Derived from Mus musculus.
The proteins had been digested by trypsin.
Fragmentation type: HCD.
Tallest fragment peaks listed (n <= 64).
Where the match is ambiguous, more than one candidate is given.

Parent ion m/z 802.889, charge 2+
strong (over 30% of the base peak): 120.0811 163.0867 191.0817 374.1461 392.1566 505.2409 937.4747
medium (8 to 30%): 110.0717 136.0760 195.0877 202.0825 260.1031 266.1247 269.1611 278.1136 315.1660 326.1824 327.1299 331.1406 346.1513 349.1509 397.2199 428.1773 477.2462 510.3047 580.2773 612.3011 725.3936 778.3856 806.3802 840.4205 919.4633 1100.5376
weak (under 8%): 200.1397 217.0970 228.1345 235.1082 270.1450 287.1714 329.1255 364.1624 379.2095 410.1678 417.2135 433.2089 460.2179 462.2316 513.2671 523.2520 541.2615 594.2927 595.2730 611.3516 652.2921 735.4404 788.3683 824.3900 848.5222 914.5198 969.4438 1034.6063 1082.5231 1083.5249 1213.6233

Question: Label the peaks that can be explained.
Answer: y2 +HI = 269.1611, y3 +G = 326.1824, y4 +A = 397.2199, y5 +L = 510.3047, y6 +T = 611.3516, y7 +N = 725.3936, y8 +D = 840.4205, y9 +P = 937.4747, y10 +Y = 1100.5376, y11 +L = 1213.6233, b1 +(carb)-F = 191.0817, b2 +S = 278.1136, b3 +N = 392.1566, b4 +L = 505.2409, y4-H2O = 379.2095, y9-H2O = 919.4633, y10-H2O = 1082.5231, b2-H2O = 260.1031, b3-H2O = 374.1461, a1 = 163.0867, a3 = 364.1624, a4 = 477.2462, int. GH = 195.0877, int. NL-CO = 200.1397, int. SN = 202.0825, int. NL = 228.1345, int. AGH = 266.1247, int. SNL = 315.1660, int. PDN = 327.1299, int. PDNT = 428.1773, int. PDNTL = 541.2615, int. PDNTLA = 612.3011, immonium H = 110.0717, immonium F = 120.0811, immonium Y = 136.0760, y10-H2O isotope = 1083.5249

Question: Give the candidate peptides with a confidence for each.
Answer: (carb)-FSNLYPDNTLAGHI, 0.90